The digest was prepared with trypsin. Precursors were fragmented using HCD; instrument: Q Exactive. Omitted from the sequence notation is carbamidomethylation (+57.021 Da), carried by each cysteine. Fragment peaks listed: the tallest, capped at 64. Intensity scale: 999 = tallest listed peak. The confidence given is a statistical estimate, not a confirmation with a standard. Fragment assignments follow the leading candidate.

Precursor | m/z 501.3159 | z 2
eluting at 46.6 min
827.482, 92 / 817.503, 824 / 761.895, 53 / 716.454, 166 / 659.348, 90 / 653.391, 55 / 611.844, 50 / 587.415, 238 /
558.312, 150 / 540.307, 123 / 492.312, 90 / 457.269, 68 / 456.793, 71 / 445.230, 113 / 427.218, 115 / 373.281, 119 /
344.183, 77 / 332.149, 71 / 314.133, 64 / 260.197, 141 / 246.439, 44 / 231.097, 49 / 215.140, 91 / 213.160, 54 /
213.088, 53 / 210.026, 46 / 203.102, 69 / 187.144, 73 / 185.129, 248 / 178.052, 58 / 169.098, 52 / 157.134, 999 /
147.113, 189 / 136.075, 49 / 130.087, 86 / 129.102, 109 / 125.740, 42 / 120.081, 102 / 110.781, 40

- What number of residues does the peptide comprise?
  Number of residues: 9.

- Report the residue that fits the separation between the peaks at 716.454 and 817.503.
  Observed difference: 101.049. Matching residue: threonine (T). Residue mass: 101.048.

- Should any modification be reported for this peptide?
  No, none to report.

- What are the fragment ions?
  157.134 [a2], 817.503 [y7], 185.129 [b2], 587.415 [y5], 147.113 [y1], 716.454 [y6], 260.197 [y2], 373.281 [y3], 445.230 [internal-LTET], 129.102 [y1-H2O], 215.140 [internal-LT], 492.312 [p-H2O^2], 130.087 [y1-NH3], 344.183 [internal-LTE], 187.144 [internal-LT-CO], 456.793 [y8-H2O^2], 203.102 [internal-TE-CO], 457.269 [internal-ETLL], 213.088 [internal-TE-H2O], 231.097 [internal-TE]

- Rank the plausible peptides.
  {"ALTETLLIK": "99%"}

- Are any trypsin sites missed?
  Count: 0.

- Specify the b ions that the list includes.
  b2.

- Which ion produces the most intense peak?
  The peak at m/z 157.134 is a2: the first 2 residues (AL), charge 1+, minus CO.